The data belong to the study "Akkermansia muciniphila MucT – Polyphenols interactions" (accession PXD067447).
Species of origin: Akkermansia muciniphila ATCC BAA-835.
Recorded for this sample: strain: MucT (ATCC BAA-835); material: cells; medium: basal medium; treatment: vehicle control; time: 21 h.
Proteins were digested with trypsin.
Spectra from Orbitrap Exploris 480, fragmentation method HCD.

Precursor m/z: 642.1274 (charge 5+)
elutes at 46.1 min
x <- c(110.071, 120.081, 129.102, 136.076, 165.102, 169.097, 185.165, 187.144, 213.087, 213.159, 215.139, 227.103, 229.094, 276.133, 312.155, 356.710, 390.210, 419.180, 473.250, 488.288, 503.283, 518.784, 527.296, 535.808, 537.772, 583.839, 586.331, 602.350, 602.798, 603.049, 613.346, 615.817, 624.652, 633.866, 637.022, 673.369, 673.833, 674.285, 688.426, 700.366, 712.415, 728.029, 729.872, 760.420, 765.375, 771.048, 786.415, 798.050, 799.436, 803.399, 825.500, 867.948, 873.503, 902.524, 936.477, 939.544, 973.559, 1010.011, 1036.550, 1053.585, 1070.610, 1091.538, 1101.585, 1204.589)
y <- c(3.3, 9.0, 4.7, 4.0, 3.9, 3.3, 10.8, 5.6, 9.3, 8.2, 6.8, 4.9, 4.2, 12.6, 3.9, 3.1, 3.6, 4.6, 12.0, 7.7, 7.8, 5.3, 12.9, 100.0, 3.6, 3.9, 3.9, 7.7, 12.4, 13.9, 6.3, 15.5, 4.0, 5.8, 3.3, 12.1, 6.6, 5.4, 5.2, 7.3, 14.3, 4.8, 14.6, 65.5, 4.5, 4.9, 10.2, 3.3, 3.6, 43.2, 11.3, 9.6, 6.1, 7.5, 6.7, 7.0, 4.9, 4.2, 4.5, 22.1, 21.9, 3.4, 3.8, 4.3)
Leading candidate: VIFQPDVPEYFHYILDGVEPEMKERR
Reliability: 99%
PTMs: none; Elemental formula: C148H220N36O42S; Calculated monoisotopic mass: 3205.5907 Da; Intensity explained: 32%; Bond coverage: 14 of 25; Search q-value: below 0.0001; Protein match: Secreted protein (Amuc_1767, B2UMM9); Location: 222-247; Organism: Akkermansia muciniphila; Neutral mass: 3205.601 Da
What each peak is:
803.399 → y19+++
615.817 → y10++
729.872 → y12++
527.296 → int(HYIL)
473.250 → y7++
185.165 → a2
786.415 → y13++
867.948 → y14++
120.081 → Imm-F
213.159 → b2
488.288 → b4
700.366 → b6
936.477 → y15++
771.048 → y18+++
728.029 → y17+++
1204.589 → y19++
1010.011 → y16++
136.076 → Imm-Y
624.652 → y15+++
312.155 → int(PDV)
799.436 → b7
537.772 → y8++
1091.538 → y17++
110.071 → Imm-H
Likely also present: KIANWVINNISAVLNEK, 3+, precursor 642.70. Ions: y4 503.283, y5 602.350, b5 613.346, b6 712.415, y7 760.420, b7 825.500, y8 873.503, b8 939.544, b9 1053.585, y10 1101.585